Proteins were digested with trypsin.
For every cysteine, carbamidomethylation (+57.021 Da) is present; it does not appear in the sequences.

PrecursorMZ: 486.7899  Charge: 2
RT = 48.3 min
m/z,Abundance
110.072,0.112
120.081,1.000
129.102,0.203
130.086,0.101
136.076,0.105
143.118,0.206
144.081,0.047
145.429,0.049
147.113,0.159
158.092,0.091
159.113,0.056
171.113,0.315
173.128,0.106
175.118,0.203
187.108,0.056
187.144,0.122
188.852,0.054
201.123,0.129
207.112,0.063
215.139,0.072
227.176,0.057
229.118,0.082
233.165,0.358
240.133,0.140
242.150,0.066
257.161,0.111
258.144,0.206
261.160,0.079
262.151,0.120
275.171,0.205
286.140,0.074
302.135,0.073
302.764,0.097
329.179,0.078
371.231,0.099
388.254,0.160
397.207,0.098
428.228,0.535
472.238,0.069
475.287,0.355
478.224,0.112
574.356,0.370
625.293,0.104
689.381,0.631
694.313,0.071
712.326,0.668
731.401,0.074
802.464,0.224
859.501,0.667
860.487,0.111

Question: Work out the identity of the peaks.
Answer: 147.113 -> y1+ +K, 275.171 -> y2+ +Q, 388.254 -> y3+ +L, 475.287 -> y4+ +S, 574.356 -> y5+ +V, 689.381 -> y6+ +D, 802.464 -> y7+ +L, 171.113 -> b2+ +LG, 129.102 -> y1-H2O+, 130.086 -> y1-NH3+, 257.161 -> y2-H2O+, 258.144 -> y2-NH3+, 371.231 -> y3-NH3+, 143.118 -> a2+, 286.140 -> int GLD, 302.135 -> int DVS, 329.179 -> int SLQ

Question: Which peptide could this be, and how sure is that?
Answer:
1. LGLDVSLQK	firm

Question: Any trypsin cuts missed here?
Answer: None.

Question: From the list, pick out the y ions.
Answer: y1, y2, y3, y4, y5, y6 and y7.

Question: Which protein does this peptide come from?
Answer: Glutamate receptor ionotropic, delta-1 (Grid1, Q61627, Mus musculus), residues 188 to 196 (shared; other genes: 1).

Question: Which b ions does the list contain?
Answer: b2.